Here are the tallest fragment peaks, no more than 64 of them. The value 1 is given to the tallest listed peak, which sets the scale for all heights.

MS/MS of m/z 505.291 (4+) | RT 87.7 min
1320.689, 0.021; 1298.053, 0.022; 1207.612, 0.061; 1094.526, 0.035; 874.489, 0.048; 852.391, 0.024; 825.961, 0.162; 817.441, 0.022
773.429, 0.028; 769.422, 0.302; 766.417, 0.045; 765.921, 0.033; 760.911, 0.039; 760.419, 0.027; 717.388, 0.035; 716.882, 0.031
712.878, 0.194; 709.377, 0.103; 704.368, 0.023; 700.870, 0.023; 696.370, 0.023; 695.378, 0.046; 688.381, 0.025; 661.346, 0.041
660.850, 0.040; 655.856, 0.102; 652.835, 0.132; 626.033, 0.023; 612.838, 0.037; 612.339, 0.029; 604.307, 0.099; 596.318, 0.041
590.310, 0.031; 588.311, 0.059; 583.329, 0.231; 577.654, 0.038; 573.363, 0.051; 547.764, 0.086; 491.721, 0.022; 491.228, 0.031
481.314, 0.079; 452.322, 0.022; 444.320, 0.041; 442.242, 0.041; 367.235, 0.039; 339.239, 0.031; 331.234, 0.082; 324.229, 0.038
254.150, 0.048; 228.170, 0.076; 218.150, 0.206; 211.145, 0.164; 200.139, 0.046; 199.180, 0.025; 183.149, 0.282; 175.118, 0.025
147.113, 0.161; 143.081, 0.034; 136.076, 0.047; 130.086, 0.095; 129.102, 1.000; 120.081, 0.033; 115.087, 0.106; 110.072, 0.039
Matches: {"[+43.0058]-VKPLLNSIRHEDELLAK": "fairly confident"}
Bonds covered: 12 of 16
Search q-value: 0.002
From protein: Myosin-9 (Myh9, Q8VDD5)
Measured neutral mass: 2017.135 Da
Residues whose order the peaks leave open: I8-D12
Marked peaks: 129.102 is y1-H2O+, 769.422 is y13++, 183.149 is PL-CO internal, 583.329 is y15+++, 218.150 is y2+, 712.878 is y12++, 211.145 is PL internal, 825.961 is y14++, 147.113 is y1+, 115.087 is a1+, 655.856 is y11++, 130.086 is y1-NH3+, 331.234 is y3+, 481.314 is b4+, 573.363 is y5+, 254.150 is b2-NH3+, 874.489 is y15++, 200.139 is y2-H2O+, 444.320 is y4+, 110.072 is imm H, 760.911 is y13-NH3++, 324.229 is PLL internal, 612.838 is y10++ iso1, 143.081 is b1+, 339.239 is KPL internal, 612.339 is y10++, 760.419 is y13-H2O++, 704.368 is y12-NH3++, 626.033 is y16+++, 452.322 is KPLL internal

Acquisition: This one is from Mus musculus. Sample details: material: extracellular matrix deposited by neonatal dermal fibroblasts; genotype: wild type; extract: decellularized matrix, urea solubilized, deglycosylated, Lys-C/trypsin digest. Digestion: trypsin. Which instrument? LTQ Orbitrap Velos.